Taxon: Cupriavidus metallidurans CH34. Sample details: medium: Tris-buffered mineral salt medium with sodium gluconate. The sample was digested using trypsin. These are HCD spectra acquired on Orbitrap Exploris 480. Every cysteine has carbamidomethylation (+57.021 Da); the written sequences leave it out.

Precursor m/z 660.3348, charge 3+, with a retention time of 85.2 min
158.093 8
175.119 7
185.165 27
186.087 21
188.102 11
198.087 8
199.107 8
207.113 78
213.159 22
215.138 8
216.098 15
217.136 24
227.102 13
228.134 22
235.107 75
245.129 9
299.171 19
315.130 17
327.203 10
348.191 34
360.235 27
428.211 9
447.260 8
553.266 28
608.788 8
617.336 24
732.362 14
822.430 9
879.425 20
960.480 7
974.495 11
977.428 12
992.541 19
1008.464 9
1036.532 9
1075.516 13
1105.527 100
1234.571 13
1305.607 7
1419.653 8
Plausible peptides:
#1 AYIVLNAEPEFDAADGRK	0.99
Modified residues: none
Molecular formula: C88H135N23O29
Precursor error: +1.5 ppm
Matched intensity: 79%
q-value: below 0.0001
From protein: NADH-quinone oxidoreductase (nuoG, Q1LPV7)
Protein's organism: Cupriavidus metallidurans
Observed mass: 1977.983 Da
Residues whose order the peaks leave open: A1-Y2, A13-D15, G16-K18
Fragment assignments:
158.093 8 int NA-CO
175.119 7 unassigned
185.165 27 int IV-CO
186.087 21 int NA
188.102 11 unassigned
198.087 8 unassigned
199.107 8 int EP-CO
207.113 78 a(2)
213.159 22 int IV
215.138 8 unassigned
216.098 15 unassigned
217.136 24 unassigned
227.102 13 int EP
228.134 22 int LN
235.107 75 b(2)
245.129 9 unassigned
299.171 19 int LNA
315.130 17 int NAE
327.203 10 int VLN
348.191 34 b(3)
360.235 27 y(3)
428.211 9 int LNAE
447.260 8 b(4)
553.266 28 y(10) 2+
608.788 8 y(11)-H2O 2+
617.336 24 y(6)
732.362 14 y(7)
822.430 9 unassigned
879.425 20 y(8)
960.480 7 unassigned
974.495 11 unassigned
977.428 12 unassigned
992.541 19 unassigned
1008.464 9 y(9)
1036.532 9 unassigned
1075.516 13 unassigned
1105.527 100 y(10)
1234.571 13 y(11)
1305.607 7 y(12)
1419.653 8 y(13)